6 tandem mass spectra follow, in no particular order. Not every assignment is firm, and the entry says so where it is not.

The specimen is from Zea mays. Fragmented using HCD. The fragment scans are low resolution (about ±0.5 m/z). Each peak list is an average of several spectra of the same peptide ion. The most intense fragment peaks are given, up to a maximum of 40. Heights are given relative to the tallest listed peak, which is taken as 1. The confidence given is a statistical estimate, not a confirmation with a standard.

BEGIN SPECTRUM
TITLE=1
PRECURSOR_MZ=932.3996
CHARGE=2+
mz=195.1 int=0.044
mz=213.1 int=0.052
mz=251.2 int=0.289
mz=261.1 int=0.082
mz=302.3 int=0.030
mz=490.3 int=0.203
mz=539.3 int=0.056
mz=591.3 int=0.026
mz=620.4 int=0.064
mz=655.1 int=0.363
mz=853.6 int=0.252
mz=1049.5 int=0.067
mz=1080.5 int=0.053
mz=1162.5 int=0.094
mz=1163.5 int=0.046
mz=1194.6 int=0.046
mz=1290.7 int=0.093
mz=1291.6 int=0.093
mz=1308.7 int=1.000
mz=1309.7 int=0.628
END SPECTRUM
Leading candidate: YDYNPNEDYAETELK - 0.60
Assigned peaks: 251.2 = a2; 261.1 = b2-H2O; 490.3 = y4; 539.3 = b4-NH3; 655.1 = y11²⁺; 853.6 = y7; 1080.5 = y9-NH3; 1194.6 = y10-NH3; 1290.7 = y11-H2O; 1291.6 = y11-NH3; 1308.7 = y11; 1309.7 = y11+i

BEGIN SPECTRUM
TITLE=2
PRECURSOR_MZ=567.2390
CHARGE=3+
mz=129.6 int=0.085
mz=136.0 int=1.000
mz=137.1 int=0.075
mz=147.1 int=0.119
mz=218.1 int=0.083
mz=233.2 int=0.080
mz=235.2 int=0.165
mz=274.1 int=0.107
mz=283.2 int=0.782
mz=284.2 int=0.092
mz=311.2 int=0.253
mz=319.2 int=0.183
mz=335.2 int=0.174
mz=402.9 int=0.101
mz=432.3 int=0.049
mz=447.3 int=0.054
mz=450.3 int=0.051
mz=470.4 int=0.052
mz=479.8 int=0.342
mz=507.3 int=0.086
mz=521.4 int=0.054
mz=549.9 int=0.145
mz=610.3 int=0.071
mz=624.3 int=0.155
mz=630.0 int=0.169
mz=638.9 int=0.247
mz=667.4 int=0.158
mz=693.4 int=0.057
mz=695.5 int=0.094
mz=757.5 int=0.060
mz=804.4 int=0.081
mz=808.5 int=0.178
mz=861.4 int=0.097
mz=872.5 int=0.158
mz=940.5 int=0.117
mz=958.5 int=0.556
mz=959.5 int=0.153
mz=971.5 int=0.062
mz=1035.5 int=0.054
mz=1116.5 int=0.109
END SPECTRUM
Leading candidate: YFIC[+57.0215]GTPGHC[+57.0215]GN[+0.9840]GMK - 0.99
Order not shown by the fragments: Y1-F2, G5-T6, G13-M14
Assigned peaks: 136.0 = immonium Y; 147.1 = y1; 283.2 = a2; 311.2 = b2; 335.2 = y3; 402.9 = y7²⁺; 432.3 = y4-H2O; 450.3 = y4; 479.8 = y9²⁺; 507.3 = y5; 521.4 = y10-H2O²⁺; 549.9 = y11-H2O²⁺; 624.3 = b5-NH3; 630.0 = y12-H2O²⁺; 638.9 = y12²⁺; 667.4 = y6; 695.5 = y13²⁺; 804.4 = y7; 861.4 = y8; 958.5 = y9; 959.5 = y9+i; 1116.5 = y11

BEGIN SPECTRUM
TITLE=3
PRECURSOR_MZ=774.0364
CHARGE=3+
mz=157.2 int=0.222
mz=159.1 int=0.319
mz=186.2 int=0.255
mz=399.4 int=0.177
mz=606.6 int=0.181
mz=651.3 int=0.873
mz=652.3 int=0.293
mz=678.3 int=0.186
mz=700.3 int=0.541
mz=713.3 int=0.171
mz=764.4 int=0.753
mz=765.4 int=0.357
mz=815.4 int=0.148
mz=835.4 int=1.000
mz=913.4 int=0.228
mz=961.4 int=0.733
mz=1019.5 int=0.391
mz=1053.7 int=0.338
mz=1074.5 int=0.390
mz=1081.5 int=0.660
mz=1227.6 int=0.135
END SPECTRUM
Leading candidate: WLTPNEDGVSMAALALM[+15.9949]NQDK - 0.90
Order not shown by the fragments: W1-G8, V9-A12, A13-L14, L16-K21
Assigned peaks: 159.1 = immonium W; 606.6 = b11-H2O²⁺; 651.3 = y5 or b12²⁺; 678.3 = b13-H2O²⁺ or b13-NH3²⁺; 713.3 = a6; 764.4 = y6; 765.4 = y6+i; 835.4 = y7; 913.4 = b8; 1019.5 = y9; 1081.5 = b10-H2O

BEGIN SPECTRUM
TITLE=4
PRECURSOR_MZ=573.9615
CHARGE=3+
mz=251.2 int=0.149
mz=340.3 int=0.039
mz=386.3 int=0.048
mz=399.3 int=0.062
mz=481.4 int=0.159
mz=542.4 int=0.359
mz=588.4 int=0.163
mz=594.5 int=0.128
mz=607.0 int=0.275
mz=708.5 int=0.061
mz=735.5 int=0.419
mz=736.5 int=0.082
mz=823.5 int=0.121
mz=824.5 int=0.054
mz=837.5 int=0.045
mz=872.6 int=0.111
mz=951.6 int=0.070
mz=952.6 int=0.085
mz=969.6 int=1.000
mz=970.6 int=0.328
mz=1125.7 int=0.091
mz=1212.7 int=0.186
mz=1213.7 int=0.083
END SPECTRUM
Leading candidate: YSSGISGVPHFVINDK - 0.90
Order not shown by the fragments: Y1-S2, S3-I5, G7-V8, H10-F11, V12-K16
Assigned peaks: 251.2 = b2; 588.4 = y5; 607.0 = y11²⁺; 735.5 = y6 or y14²⁺; 872.6 = y7; 951.6 = y8-H2O; 952.6 = y8-NH3; 969.6 = y8; 970.6 = y8+i; 1125.7 = y10; 1212.7 = y11

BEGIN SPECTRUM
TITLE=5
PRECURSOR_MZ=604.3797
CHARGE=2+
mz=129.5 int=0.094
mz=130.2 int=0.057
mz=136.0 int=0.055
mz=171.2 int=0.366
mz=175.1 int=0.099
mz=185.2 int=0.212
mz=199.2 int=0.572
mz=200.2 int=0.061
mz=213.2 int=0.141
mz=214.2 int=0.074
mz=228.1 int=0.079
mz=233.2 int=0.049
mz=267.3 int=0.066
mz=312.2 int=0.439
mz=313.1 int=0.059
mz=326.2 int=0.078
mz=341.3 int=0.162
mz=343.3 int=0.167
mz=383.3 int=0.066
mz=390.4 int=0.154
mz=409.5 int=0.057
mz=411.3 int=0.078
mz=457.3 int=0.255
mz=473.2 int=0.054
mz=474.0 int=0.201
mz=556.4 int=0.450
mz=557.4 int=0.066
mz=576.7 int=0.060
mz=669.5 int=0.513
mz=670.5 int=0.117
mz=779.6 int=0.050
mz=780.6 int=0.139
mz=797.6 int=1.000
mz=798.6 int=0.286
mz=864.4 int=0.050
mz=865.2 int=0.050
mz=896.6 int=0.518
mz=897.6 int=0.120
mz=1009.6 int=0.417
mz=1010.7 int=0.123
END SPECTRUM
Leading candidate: VVLVQIVNPAR - 0.99
Order not shown by the fragments: P9-A10
Assigned peaks: 171.2 = a2; 175.1 = y1; 199.2 = b2; 228.1 = y2-H2O; 312.2 = b3; 326.2 = y3-NH3; 343.3 = y3; 383.3 = a4; 411.3 = b4; 457.3 = y4; 556.4 = y5; 557.4 = y5+i; 669.5 = y6; 670.5 = y6+i; 780.6 = y7-NH3; 797.6 = y7; 798.6 = y7+i; 896.6 = y8; 897.6 = y8+i; 1009.6 = y9; 1010.7 = y9+i

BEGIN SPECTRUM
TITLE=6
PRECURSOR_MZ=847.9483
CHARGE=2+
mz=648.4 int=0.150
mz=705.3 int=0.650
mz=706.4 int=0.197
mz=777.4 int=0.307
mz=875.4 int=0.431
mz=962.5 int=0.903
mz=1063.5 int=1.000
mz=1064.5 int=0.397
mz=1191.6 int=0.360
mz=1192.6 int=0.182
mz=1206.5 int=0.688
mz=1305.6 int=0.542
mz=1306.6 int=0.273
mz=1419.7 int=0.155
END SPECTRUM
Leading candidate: YILNQTSVAGSMVGVR - 0.90
Order not shown by the fragments: Y1-L3, V8-A9, S11-R16
Assigned peaks: 648.4 = y6; 705.3 = y7; 706.4 = y7+i; 875.4 = y9; 962.5 = y10; 1063.5 = y11; 1064.5 = y11+i; 1191.6 = y12; 1192.6 = y12+i; 1305.6 = y13; 1306.6 = y13+i